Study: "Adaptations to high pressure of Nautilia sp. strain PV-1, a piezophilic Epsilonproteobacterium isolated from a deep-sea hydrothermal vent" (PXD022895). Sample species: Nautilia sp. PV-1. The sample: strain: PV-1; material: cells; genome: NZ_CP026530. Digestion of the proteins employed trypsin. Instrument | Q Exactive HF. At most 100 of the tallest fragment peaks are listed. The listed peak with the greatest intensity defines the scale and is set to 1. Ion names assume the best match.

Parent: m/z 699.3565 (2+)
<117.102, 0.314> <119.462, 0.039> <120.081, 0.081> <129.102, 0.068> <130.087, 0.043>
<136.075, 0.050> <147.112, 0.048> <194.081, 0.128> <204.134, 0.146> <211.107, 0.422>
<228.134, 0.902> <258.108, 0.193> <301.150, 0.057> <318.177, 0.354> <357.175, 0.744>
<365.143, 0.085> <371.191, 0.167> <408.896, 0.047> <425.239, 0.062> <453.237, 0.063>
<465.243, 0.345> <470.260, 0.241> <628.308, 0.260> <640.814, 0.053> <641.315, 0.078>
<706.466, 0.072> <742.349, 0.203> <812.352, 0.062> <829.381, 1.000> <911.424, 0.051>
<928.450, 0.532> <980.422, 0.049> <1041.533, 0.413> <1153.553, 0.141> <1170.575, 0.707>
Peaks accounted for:
m/z 147.112: y1 +K
m/z 204.134: y2 +G
m/z 318.177: y3 +N
m/z 465.243: y4 +F
m/z 628.308: y5 +Y
m/z 742.349: y6 +N
m/z 829.381: y7 +S
m/z 928.450: y8 +V
m/z 1041.533: y9 +L
m/z 1170.575: y10 +E
m/z 228.134: b2 +VQ
m/z 357.175: b3 +E
m/z 470.260: b4 +L
m/z 129.102: y1-H2O
m/z 130.087: y1-NH3
m/z 301.150: y3-NH3
m/z 812.352: y7-NH3
m/z 911.424: y8-NH3
m/z 1153.553: y10-NH3
m/z 640.814: y11-H2O^2
m/z 211.107: b2-NH3
m/z 453.237: b4-NH3
m/z 258.108: QE internal
m/z 365.143: SNY internal
m/z 371.191: QEL internal
m/z 120.081: imm(F)
m/z 136.075: imm(Y)
m/z 641.315: y11-H2O^2+i
Candidate peptides:
1. VQELVSNYFNGK	secure
Precursor mass error: -0.2 ppm | Bond coverage: 10 of 11 | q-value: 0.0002 | From protein: Chaperone protein DnaK (dnaK, B9L8Z0) | Order not fixed by the main ion series: V1-Q2